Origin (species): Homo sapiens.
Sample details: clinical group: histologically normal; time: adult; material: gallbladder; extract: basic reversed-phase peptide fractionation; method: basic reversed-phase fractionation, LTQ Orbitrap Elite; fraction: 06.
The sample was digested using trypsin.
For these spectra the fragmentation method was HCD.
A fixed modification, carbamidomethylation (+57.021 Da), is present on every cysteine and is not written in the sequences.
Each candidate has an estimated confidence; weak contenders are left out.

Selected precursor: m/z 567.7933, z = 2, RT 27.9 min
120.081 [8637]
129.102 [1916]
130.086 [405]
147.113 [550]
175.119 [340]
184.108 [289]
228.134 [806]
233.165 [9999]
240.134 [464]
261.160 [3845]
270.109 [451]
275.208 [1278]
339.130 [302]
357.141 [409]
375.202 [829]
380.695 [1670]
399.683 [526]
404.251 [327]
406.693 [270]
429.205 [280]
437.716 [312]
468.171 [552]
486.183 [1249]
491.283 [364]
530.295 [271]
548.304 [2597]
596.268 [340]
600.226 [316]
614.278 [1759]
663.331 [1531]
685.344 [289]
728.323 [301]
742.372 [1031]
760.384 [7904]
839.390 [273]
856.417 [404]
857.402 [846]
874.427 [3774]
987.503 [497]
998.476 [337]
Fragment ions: 120.081 (F immonium), 129.102 (y1-H2O), 130.086 (y1-NH3), 147.113 (y1), 228.134 (LN internal), 233.165 (a2), 261.160 (b2), 270.109 (PDG internal), 275.208 (y2), 357.141 (PDGS internal), 375.202 (b3), 380.695 (y7 2+), 404.251 (y3), 429.205 (y8-NH3 2+), 437.716 (y8 2+), 486.183 (PDGSE internal), 491.283 (y4), 530.295 (y5-H2O), 548.304 (y5), 614.278 (PDGSEK internal), 663.331 (y6), 742.372 (y7-H2O), 760.384 (y7), 856.417 (y8-H2O), 857.402 (y8-NH3), 874.427 (y8), 987.503 (y9)
What it could be:
#1 FLNPDGSEKK [99%]
PTMs: none; Monoisotopic mass: 1133.5717 Da; Mass error: +0.3 ppm; Backbone bonds with an ion: 9 of 9; Organism: Homo sapiens; Measured neutral mass: 1133.572 Da; Order not shown by the fragments: none